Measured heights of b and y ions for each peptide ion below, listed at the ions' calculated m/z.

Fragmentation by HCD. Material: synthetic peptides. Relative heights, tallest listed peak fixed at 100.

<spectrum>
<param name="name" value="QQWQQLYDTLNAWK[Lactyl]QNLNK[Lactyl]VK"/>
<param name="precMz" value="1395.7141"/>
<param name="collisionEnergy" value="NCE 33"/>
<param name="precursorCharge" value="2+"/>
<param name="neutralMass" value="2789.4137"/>
<mz>257.124 443.204 446.297 560.340 673.424 787.467 915.526 1115.642 1301.721 1486.801</mz>
<intensity>94 100 56 60 38 61 30 48 38 33</intensity>
<annotation>"b2" "b3" "y3" "y4" "y5" "y6" "y7" "y8" "y9" "y11"</annotation>
</spectrum>

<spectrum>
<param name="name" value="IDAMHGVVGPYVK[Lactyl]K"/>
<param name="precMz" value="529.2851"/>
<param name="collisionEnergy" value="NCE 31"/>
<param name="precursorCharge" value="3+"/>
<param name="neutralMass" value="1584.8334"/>
<mz>147.113 229.118 284.631 300.155 313.142 347.229 353.710 362.676 382.221 431.755 446.297 568.255 578.330 609.361 625.276 643.850 679.368 706.413 724.345 736.882 763.435 823.413 862.503 880.435 961.572 1018.593 1155.652</mz>
<intensity>34 45 5 3 9 100 51 8 18 1 48 4 39 68 23 7 5 30 40 62 69 11 23 16 12 37 3</intensity>
<annotation>"y1" "b2" "b5++" "b3" "b6++" "y2" "y5++" "b7++" "y6++" "y7++" "y3" "b5" "y10++" "y4" "b6" "y11++" "y12++" "y5" "b7" "y13++" "y6" "b8" "y7" "b9" "y8" "y9" "y10"</annotation>
</spectrum>

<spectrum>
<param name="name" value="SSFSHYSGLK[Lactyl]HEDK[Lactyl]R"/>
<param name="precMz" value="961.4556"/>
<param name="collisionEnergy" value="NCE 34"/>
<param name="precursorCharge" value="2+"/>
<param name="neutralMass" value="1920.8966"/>
<mz>175.071 175.119 375.235 409.172 427.177 490.262 546.231 619.305 688.844 709.294 756.363 757.373 796.326 800.889 853.348 874.424 956.480 966.432 1069.564 1126.585 1166.548 1213.617 1303.607 1376.680 1513.739 1547.676 1600.771</mz>
<intensity>5 18 100 6 34 14 23 9 4 24 26 20 4 7 5 4 19 10 6 30 7 77 4 55 8 10 4</intensity>
<annotation>"b2" "y1" "y2" "b4" "b8++" "y3" "b5" "y4" "y10++" "b6" "y5" "y11++" "b7" "y12++" "b8" "y13++" "y6" "b9" "y7" "y8" "b10" "y9" "b11" "y10" "y11" "b13" "y12"</annotation>
</spectrum>

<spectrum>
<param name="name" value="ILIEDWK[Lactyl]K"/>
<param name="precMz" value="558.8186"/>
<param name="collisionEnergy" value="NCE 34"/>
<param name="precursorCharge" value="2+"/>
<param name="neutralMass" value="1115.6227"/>
<mz>147.113 227.175 340.259 347.229 445.735 533.308 648.335 777.378 890.462 1003.546</mz>
<intensity>11 58 2 44 1 29 33 62 100 29</intensity>
<annotation>"y1" "b2" "b3" "y2" "y6++" "y3" "y4" "y5" "y6" "y7"</annotation>
</spectrum>

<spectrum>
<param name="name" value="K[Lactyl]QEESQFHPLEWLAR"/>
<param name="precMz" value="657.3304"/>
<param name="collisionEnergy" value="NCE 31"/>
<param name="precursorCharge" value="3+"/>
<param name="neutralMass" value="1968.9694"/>
<mz>175.119 246.156 329.182 359.240 442.753 458.225 511.283 543.746 545.319 584.817 587.267 648.846 674.362 692.362 756.883 787.446 802.358 821.405 884.499 885.434 949.426 1021.558 1086.485 1168.626 1183.538 1383.717</mz>
<intensity>39 11 43 9 18 21 18 5 29 5 3 17 19 26 18 13 3 38 100 16 5 23 4 13 2 2</intensity>
<annotation>"y1" "y2" "b2" "y3" "y7++" "b3" "y8++" "b8++" "y4" "y9++" "b4" "y10++" "y5" "y11++" "y12++" "y6" "b6" "y13++" "y7" "y14++" "b7" "y8" "b8" "y9" "b9" "y11"</annotation>
</spectrum>

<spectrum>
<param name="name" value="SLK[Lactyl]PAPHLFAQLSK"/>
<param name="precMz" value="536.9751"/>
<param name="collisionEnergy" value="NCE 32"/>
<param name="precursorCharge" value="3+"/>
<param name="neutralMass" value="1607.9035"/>
<mz>147.113 201.123 234.145 347.229 401.239 472.272 475.287 520.798 532.300 546.325 556.317 604.843 666.382 693.393 704.901 806.477 1040.589 1063.594</mz>
<intensity>77 100 23 21 66 68 14 35 11 25 23 94 20 24 60 48 9 12</intensity>
<annotation>"y1" "b2" "y2" "y3" "b3" "y8++" "y4" "y9++" "b9++" "y5" "y10++" "y11++" "b6" "y6" "y12++" "y7" "y9" "b9"</annotation>
</spectrum>

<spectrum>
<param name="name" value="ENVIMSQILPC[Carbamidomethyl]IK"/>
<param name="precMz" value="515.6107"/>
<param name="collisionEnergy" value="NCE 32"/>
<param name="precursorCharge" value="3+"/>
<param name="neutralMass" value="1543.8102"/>
<mz>147.113 244.093 259.144 260.197 343.161 420.228 456.245 517.280 587.286 630.364 674.318 743.448 802.376 871.507 915.460 958.539 1028.544 1089.579</mz>
<intensity>5 13 11 10 41 11 22 100 5 27 7 13 4 3 10 1 2 1</intensity>
<annotation>"y1" "b2" "y4++" "y2" "b3" "y3" "b4" "y4" "b5" "y5" "b6" "y6" "b7" "y7" "b8" "y8" "b9" "y9"</annotation>
</spectrum>

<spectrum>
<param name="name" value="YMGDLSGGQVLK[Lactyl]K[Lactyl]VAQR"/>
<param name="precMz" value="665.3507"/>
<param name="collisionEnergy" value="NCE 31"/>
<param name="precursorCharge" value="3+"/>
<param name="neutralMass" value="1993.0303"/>
<mz>175.119 295.111 303.178 337.203 352.133 374.215 437.261 467.159 473.283 493.803 580.244 607.367 661.326 667.276 673.399 761.385 781.319 846.437 873.515 909.377 986.599 1008.445 1085.668 1121.530 1213.726 1321.646 1327.769 1414.801 1527.885</mz>
<intensity>51 15 44 9 3 83 24 15 89 14 16 2 6 5 100 39 3 2 91 28 67 25 12 5 3 11 6 4 1</intensity>
<annotation>"y1" "b2" "y2" "y5++" "b3" "y3" "y6++" "b4" "y4" "y7++" "b5" "y9++" "b12++" "b6" "y5" "b13++" "b8" "b15++" "y6" "b9" "y7" "b10" "y8" "b11" "y9" "b12" "y11" "y12" "y13"</annotation>
</spectrum>

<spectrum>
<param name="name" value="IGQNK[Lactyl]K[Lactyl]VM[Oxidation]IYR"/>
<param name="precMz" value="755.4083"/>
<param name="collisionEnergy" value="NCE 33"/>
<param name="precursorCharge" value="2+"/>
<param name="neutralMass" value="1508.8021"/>
<mz>171.113 175.119 299.171 338.182 413.214 451.266 549.305 598.302 606.326 613.330 697.370 813.446 897.486 912.515 1097.602 1211.645 1396.725</mz>
<intensity>13 64 23 74 18 44 15 69 8 17 100 4 94 7 44 62 22</intensity>
<annotation>"b2" "y1" "b3" "y2" "b4" "y3" "y7++" "y4" "y8++" "b5" "y5" "b6" "y6" "b7" "y7" "y8" "y10"</annotation>
</spectrum>

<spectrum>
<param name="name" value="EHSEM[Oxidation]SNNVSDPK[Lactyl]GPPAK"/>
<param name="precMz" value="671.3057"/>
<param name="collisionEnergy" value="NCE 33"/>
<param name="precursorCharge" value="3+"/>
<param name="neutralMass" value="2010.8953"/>
<mz>147.113 218.150 267.109 315.203 315.613 354.141 383.727 412.255 416.151 441.240 469.277 473.172 483.183 522.706 566.222 630.219 669.393 717.251 766.446 831.294 881.473 945.337 968.505 1044.405 1067.573 1181.616 1246.464</mz>
<intensity>12 3 14 8 2 3 32 35 2 1 39 12 8 7 3 10 8 6 100 10 21 31 81 3 6 2 3</intensity>
<annotation>"y1" "y2" "b2" "y3" "b5++" "b3" "y7++" "y4" "b7++" "y8++" "y5" "b8++" "b4" "b9++" "b10++" "b5" "y6" "b6" "y7" "b7" "y8" "b8" "y9" "b9" "y10" "y11" "b11"</annotation>
</spectrum>

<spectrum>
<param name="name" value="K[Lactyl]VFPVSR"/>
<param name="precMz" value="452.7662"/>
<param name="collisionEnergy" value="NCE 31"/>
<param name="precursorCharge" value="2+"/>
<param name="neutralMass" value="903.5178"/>
<mz>175.119 229.640 262.151 300.192 303.174 361.219 447.260 458.272 605.341 643.381 704.409</mz>
<intensity>14 2 5 26 4 2 8 49 100 1 15</intensity>
<annotation>"y1" "y4++" "y2" "b2" "y5++" "y3" "b3" "y4" "y5" "b5" "y6"</annotation>
</spectrum>